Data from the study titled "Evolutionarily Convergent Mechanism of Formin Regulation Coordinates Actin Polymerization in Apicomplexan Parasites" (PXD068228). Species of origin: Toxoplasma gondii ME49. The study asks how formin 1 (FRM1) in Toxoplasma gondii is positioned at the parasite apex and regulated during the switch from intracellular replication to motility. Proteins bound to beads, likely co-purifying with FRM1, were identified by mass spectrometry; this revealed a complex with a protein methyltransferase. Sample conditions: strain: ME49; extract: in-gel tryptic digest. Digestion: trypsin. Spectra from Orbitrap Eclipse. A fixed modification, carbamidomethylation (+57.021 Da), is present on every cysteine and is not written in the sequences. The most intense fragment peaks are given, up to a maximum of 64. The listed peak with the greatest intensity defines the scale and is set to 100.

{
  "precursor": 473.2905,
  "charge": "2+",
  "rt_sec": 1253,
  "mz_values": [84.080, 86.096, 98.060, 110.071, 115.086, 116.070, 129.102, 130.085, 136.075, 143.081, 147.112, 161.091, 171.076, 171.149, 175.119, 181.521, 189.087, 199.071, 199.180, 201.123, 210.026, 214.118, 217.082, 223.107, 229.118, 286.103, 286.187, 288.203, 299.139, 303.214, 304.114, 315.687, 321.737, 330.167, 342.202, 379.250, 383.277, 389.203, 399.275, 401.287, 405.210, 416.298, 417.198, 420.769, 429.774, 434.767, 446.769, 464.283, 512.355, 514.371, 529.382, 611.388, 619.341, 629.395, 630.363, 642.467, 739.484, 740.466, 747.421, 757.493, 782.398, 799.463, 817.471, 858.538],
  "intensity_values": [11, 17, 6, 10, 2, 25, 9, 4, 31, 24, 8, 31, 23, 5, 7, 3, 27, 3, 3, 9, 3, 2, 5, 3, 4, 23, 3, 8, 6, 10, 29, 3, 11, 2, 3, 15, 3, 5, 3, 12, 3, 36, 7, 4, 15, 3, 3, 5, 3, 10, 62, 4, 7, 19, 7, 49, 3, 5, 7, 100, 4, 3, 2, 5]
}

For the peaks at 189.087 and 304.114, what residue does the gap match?
Gap 115.027: aspartate (D), residue mass 115.027.

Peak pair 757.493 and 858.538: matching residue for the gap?
Spacing 101.045 -> threonine (T), residue mass 101.048.

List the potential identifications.
STDLLIRK (prob. 0.99)

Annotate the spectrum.
y6 at 757.493, y4 at 529.382, y5 at 642.467, y3 at 416.298, a2 at 161.091, b3 at 304.114, b2 at 189.087, b3-H2O at 286.103, b2-H2O at 171.076, immonium L/I at 86.096, y7++ at 429.774, y6++ at 379.250, y5++ at 321.737, immonium K-NH3 at 84.080, y2 at 303.214, int DL-CO at 201.123, y1-H2O at 129.102, y1 at 147.112, b4 at 417.198, y6-NH3 at 740.466, int TD at 217.082, a4 at 389.203, y7 at 858.538, precursor-H2O++ at 464.283, y1-NH3 at 130.085, int DL at 229.118, y7-H2O++ at 420.769, int TD-H2O at 199.071, int LIR at 383.277, b7 at 799.463, y6-H2O at 739.484, y2-NH3 at 286.187, y4-NH3 at 512.355, int DLL at 342.202, y3-NH3 at 399.275, int TDL at 330.167